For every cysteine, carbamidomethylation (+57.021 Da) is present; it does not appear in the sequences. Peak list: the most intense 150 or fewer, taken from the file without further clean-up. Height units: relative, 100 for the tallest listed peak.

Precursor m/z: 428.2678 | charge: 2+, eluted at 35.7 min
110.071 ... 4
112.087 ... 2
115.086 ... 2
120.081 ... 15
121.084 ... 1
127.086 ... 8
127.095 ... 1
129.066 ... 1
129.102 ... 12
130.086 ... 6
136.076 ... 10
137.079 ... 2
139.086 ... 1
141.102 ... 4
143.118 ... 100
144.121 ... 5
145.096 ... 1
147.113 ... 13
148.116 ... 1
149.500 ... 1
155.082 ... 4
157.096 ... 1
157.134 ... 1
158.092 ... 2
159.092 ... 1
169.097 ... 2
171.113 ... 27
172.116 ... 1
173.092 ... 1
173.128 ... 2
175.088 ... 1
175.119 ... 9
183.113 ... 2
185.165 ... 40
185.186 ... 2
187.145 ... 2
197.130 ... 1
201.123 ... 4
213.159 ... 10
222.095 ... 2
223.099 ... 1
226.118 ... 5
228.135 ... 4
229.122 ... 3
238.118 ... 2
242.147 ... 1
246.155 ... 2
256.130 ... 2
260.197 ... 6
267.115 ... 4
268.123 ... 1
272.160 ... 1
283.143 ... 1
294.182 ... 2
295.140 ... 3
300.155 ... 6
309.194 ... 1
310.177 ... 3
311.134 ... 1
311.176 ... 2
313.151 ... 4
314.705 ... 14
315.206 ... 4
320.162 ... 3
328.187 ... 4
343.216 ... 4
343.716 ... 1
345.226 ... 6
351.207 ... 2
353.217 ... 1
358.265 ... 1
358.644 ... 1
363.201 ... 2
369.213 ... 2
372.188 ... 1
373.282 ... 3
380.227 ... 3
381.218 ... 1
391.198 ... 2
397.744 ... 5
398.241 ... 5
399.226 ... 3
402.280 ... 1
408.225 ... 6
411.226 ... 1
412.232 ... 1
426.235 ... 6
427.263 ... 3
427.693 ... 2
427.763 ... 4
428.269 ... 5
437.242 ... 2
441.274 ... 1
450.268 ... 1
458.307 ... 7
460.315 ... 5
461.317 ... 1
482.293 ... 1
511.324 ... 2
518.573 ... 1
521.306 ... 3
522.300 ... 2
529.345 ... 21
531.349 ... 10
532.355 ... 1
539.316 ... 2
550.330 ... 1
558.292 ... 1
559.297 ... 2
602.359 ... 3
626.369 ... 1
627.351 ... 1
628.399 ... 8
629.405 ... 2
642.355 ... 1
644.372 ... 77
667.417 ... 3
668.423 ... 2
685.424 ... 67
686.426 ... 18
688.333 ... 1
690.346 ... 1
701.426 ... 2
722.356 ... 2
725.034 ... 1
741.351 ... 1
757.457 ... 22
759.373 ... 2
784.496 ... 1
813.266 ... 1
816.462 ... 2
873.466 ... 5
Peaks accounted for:
y(1): 147.113
y(2): 260.197
y(3): 373.282
y(4): 460.315
y(5): 531.349
y(6): 628.399
y(6)^2: 314.705
y(7): 685.424
y(7)^2: 343.216
y(8): 784.496
b(2): 171.113
b(3): 228.135
y(1)-H2O: 129.102
y(1)-NH3: 130.086
y(7)-H2O: 667.417
a(2): 143.118
precursor^2: 428.269
internal GP-CO: 127.086
internal PA-CO: 141.102
internal GP: 155.082
internal VG: 157.096
internal PA: 169.097
internal SI-CO: 173.128
internal SI-H2O: 183.113
internal SI: 201.123
internal GPA: 226.118
internal PAS-H2O: 238.118
internal PAS: 256.130
internal ASI: 272.160
internal GPAS: 313.151
internal PASI: 369.213
a(2) 13C: 144.121
y(1) 13C: 148.116
b(2) 13C: 172.116
y(6)^2 13C: 315.206
y(7)^2 13C: 343.716
y(4) 13C: 461.317
y(5) 13C: 532.355
y(6) 13C: 629.405
y(7)-H2O 13C: 668.423
y(7) 13C: 686.426
Matches:
1. AVGPASILK, probability 99%
Calculated mass: 854.5226 Da; Precursor error: -1.8 ppm; Matched intensity: 49%; Bond coverage: 8 of 8; Order not fixed by the main ion series: none
Likely co-fragmented peptide: GLAGLGDVAEVRK, 3+, precursor 428.91. Ions: y(3) 402.280, y(5) 602.359, y(6) 701.426, y(7) 816.462

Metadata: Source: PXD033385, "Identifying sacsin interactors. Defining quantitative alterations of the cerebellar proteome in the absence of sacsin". Species listed for the study: Homo sapiens and Mus musculus. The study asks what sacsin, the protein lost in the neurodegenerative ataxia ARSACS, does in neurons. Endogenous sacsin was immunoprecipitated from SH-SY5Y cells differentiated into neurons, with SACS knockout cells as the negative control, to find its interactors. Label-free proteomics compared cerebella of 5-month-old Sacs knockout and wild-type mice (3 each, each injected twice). Recorded for this sample: strain: C57BL/6; material: cerebellum; genotype: wild type; extract: whole tissue lysate (8 M urea); method: Orbitrap Exploris 480. enzyme=trypsin. Fragmentation mode: HCD.